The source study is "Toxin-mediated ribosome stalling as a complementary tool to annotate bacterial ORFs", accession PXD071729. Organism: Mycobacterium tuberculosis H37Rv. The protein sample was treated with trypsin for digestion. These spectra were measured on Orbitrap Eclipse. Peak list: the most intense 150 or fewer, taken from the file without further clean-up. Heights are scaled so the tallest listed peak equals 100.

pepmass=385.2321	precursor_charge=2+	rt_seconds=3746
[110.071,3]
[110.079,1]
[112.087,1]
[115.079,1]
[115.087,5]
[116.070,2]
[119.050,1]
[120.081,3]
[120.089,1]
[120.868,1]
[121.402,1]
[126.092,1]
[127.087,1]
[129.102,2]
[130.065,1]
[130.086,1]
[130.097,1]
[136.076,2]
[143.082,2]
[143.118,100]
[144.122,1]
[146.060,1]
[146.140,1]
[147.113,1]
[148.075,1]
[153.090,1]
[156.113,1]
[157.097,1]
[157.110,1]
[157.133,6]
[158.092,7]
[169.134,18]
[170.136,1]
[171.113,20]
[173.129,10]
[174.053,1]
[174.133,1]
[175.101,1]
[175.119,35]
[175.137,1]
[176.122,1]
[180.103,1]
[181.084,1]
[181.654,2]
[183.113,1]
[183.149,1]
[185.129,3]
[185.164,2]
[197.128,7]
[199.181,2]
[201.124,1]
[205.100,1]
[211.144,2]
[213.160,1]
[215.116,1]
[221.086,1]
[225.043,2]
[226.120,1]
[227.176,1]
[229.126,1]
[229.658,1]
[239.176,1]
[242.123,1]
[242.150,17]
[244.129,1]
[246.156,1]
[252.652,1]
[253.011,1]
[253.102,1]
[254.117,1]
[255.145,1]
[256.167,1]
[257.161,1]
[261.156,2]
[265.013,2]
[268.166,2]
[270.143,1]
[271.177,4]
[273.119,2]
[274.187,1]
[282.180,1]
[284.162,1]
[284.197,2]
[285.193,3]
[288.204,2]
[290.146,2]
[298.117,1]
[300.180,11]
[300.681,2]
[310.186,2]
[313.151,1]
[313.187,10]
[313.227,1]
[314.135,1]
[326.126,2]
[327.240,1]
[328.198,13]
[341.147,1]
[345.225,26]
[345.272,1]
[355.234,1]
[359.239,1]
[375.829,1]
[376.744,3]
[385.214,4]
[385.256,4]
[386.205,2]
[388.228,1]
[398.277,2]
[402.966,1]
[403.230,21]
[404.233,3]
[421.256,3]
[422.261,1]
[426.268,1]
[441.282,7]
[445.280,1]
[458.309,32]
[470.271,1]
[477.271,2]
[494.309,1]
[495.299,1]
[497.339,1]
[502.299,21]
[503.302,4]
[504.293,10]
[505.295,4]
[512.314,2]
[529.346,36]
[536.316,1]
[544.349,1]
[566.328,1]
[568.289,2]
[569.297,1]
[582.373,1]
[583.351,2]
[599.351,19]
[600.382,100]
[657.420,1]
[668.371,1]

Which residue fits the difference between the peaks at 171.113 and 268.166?
A difference of 97.053 is observed; it matches proline (P), residue mass 97.053.

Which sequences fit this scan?
GIPVLDR (90%)

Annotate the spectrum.
mz,ion
143.118,a2+
175.119,y1+
403.230,y3+
502.299,y4+
171.113,b2+
599.351,y5+
300.180,y5++
158.092,y1-NH3+
503.302,y4+ isotope
404.233,y3+ isotope
290.146,y2+
300.681,y5++ isotope
273.119,y2-NH3+
268.166,b3+
176.122,y1+ isotope
112.087,Imm-R-NH3
157.110,y1-H2O+
144.122,a2+ isotope
Probably co-isolated: GIAAIGIR/2 at m/z 385.75, with b3+ 242.150, y2+ 288.204, b4+ 313.187, y3+ 345.225, y4+ 458.309, y5+ 529.346, y6+ 600.382